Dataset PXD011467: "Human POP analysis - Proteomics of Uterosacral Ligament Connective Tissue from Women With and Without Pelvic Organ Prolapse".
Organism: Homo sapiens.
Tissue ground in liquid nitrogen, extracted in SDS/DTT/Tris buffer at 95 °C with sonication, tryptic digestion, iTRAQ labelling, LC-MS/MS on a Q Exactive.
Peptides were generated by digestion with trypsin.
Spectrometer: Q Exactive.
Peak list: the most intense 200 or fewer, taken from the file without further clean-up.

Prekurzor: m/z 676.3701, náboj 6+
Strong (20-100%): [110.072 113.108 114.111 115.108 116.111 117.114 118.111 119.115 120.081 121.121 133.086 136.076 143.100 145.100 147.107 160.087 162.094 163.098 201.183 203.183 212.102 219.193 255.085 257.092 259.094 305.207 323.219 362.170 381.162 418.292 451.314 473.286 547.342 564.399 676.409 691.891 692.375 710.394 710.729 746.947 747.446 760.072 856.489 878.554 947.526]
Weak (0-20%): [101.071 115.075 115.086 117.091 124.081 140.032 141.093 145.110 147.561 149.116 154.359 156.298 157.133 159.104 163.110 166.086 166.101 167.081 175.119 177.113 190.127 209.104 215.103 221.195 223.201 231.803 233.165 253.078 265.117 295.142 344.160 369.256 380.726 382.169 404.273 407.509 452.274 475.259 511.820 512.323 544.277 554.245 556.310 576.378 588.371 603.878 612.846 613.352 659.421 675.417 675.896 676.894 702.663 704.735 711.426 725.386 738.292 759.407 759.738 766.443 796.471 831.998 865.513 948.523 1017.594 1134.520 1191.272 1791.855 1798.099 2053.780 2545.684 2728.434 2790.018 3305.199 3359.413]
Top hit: (itraq8)-K(itraq8)VADALTNAVAHVDDM(ox)PNALSALSDLHAHK(itraq8) (confidence 0.98)
Modifications: an iTRAQ 8-plex tag on the N-terminus, an iTRAQ 8-plex tag on K1, oxidation on M16 and an iTRAQ 8-plex tag on K30
Precursor error: -2.8 ppm
Intensity explained: 38%
Bond coverage: 16 of 29
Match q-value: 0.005
Organism: Homo sapiens
Interpreted peaks:
110.072	H immonium
113.108	reporter ion
114.111	reporter ion
115.108	reporter ion
116.111	reporter ion
117.114	reporter ion
118.111	reporter ion
119.115	reporter ion
121.121	reporter ion
369.256	b1(2+)
451.314	y1
511.820	b4(2+)
512.323	b4(2+) iso1
547.342	b5(2+)
556.310	y7(2+)
588.371	y2
603.878	b6(2+)
612.846	y8(2+)
613.352	y8(2+) iso1
659.421	y3
691.891	y10(2+)
710.394	b15(3+)
710.729	b15(3+) iso1
711.426	b8(2+)
746.947	b9(2+)
747.446	b9(2+) iso1
759.407	b16(3+)
759.738	b16(3+) iso1
760.072	b16(3+) iso2
796.471	y4
831.998	b11(2+)